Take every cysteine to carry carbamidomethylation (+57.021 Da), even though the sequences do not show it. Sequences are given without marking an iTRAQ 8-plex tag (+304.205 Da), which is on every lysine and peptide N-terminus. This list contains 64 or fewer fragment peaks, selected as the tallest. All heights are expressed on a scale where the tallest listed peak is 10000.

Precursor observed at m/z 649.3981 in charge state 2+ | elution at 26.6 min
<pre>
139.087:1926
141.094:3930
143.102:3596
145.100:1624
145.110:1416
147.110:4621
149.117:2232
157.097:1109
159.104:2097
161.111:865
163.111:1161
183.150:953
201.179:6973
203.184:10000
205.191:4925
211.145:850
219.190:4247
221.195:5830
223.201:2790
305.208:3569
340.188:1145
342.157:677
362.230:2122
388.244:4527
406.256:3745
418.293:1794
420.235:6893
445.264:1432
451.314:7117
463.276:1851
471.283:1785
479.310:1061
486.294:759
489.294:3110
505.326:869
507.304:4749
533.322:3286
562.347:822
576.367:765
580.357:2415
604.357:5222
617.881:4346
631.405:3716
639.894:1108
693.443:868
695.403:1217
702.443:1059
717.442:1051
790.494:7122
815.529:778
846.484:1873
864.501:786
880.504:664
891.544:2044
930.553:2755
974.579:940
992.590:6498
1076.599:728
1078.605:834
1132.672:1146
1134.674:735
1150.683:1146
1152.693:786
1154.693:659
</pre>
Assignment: LGATAEK
Est. probability: 85%
Modifications: only the fixed ones
Formula: C43[13C]14H100N14[15N]2O17
Monoisotopic mass: 1296.7863 Da
Error: -3.6 ppm
Intensity explained: 8%
Bonds covered: 3 of 6
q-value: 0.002
Ions assigned: y1 at 451.314, y2 at 580.357, y6 at 880.504, b1 at 418.293, y2-H2O at 562.347

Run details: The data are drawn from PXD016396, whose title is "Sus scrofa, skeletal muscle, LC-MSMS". This one is from Sus scrofa domesticus. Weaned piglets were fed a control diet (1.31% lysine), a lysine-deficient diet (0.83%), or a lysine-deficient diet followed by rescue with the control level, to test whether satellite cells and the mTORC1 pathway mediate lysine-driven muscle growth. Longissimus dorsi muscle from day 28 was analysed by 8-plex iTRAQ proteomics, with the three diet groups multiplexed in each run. Sample details: run type: fraction series; strain: Duroc x Landrace x Large White crossbred; material: longissimus dorsi skeletal muscle; multiplexed diets: control (1.31% lysine), lysine deficiency (0.83% lysine), lysine rescue, pooled reference; fraction: 10. Digestion enzyme: trypsin. Data were collected with HCD fragmentation on Orbitrap Fusion.